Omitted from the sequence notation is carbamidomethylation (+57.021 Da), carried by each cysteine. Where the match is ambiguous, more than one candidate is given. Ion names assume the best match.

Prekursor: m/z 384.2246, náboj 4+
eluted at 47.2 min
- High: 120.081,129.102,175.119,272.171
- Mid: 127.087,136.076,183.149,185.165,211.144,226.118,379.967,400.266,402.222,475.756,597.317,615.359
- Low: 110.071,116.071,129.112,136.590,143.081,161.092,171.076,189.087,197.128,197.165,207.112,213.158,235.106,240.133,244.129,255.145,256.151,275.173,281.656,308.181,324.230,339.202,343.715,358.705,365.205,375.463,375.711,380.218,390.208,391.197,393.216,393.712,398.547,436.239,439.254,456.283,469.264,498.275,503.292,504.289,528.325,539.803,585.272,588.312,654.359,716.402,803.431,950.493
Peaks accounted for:
175.119  y1 +R
272.171  y2 +P
136.590  y2++
400.266  y3 +K
528.325  y4 +Q
615.359  y5 +S
308.181  y5++
716.402  y6 +T
358.705  y6++
803.431  y7 +S
402.222  y7++
475.756  y8++ +F
539.803  y9++ +K
597.317  y10++ +D
398.547  y10+++
436.239  y11+++ +I
469.264  y12+++ +V
456.283  b4
255.145  y2-NH3
256.151  y4-NH3++
393.216  y7-H2O++
393.712  y7-NH3++
588.312  y10-H2O++
211.144  b2-NH3
324.230  b3-NH3
439.254  b4-NH3
379.967  prec-NH3++++
161.092  internal ST-CO
171.076  internal ST-H2O
185.165  internal VI-CO
189.087  internal ST
207.112  internal FS-CO
213.158  internal VI
235.106  internal FS
244.129  internal DK
391.197  internal DKF
120.081  Imm-F
129.112  Imm-R
380.218  prec-NH3++++ iso1
Candidates:
  KVIDKFSTSQKPR - 99%
Molecular formula: C68H116N20O20 | Monoisotopic mass: 1532.8675 Da | Precursor error: +1.2 ppm | Explained intensity: 61% | Bonds covered: 12 of 12 | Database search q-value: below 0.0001 | From protein: Glycosyl hydrolase family 13 catalytic domain-containing protein (TRIADDRAFT_52838, B3RKN9) | Protein positions: 339-351 | Observed mass: 1532.869 Da

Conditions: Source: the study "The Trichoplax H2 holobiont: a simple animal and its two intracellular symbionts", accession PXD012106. The material is from Trichoplax sp. H2. Recorded for this sample: material: whole animals. The proteins were cleaved with trypsin. Fragmentation by HCD; spectra measured on Q Exactive.